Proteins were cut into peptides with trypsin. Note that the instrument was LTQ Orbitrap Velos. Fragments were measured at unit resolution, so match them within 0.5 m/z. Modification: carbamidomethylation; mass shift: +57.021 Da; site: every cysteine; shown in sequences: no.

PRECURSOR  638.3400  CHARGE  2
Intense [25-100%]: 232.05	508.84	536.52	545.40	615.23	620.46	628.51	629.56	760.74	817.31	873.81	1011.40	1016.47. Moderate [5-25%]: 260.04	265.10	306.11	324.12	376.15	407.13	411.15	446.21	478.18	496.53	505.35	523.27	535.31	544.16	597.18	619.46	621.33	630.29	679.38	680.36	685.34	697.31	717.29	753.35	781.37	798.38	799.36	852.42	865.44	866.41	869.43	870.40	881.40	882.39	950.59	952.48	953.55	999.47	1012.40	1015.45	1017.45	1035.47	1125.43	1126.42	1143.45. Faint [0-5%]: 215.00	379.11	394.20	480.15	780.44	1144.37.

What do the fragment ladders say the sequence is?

Precursor m/z 638.3400, charge 2+, neutral mass 1274.665 Da.

y ions in order from the C-terminus, measured from water plus a proton (19.018):
y2 265.10: +246.08 = maybe D + M, or F + V, or M(+15.99) + V; order not shown
y3 394.20: +129.10 = E
y4 523.27: +129.07 = E
y 685.34: +162.07 = a stretch of undetermined residues
y 798.38: +113.04 = L/I
y 869.43: +71.05 = A
y 1016.47: +147.04 = F
What is left from the last y ion to MH+: 259.20 = maybe C(+57.02) + V, or K/Q + M; order not shown

From a start of one proton (1.007), the b ions read from the N-terminal end:
b2 260.04: +259.03 = maybe C(+57.02) + V, or K/Q + M; order not shown
b3 407.13: +147.09 = F
b4 478.18: +71.05 = A
b6 753.35: +275.17 = maybe C(+57.02) + D, or F + K/Q, or K/Q + M(+15.99); order not shown
b7 882.39: +129.04 = E
b8 1011.40: +129.01 = E
b9 1125.43: +114.03 = N
How far from the last b ion to MH+ minus water? 132.23 = a stretch of undetermined residues

Partial sequence: {259.03}FAL{162.07}EEN{132.23}. L is written for L/I.

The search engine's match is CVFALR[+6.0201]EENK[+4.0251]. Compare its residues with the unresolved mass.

C[+57.0215]V weighs 259.099, for the gap of 259.03.
R[+6.0201] weighs 162.121, for the gap of 162.07.
K[+4.0251] weighs 132.120, for the gap of 132.23.
Total: 1274.669 Da calculated, 1274.665 Da from the precursor.

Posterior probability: 99%
Matched peaks: 265.10 y2+, 394.20 y3+, 523.27 y4+, 685.34 y5+, 798.38 y6+, 869.43 y7+, 1016.47 y8+, 508.84 y8++, 260.04 b2+, 407.13 b3+, 478.18 b4+, 753.35 b6+, 882.39 b7+, 1011.40 b8+, 1125.43 b9+, 376.15 y3-H2O+, 780.44 y6-H2O+, 781.37 y6-NH3+, 852.42 y7-NH3+, 999.47 y8-NH3+, 865.44 b7-NH3+, 232.05 a2+, 379.11 a3+, 629.56 prec-H2O++, 799.36 y6+ iso1, 870.40 y7+ iso1, 1012.40 b8+ iso1, 1017.45 y8+ iso1, 1126.42 b9+ iso1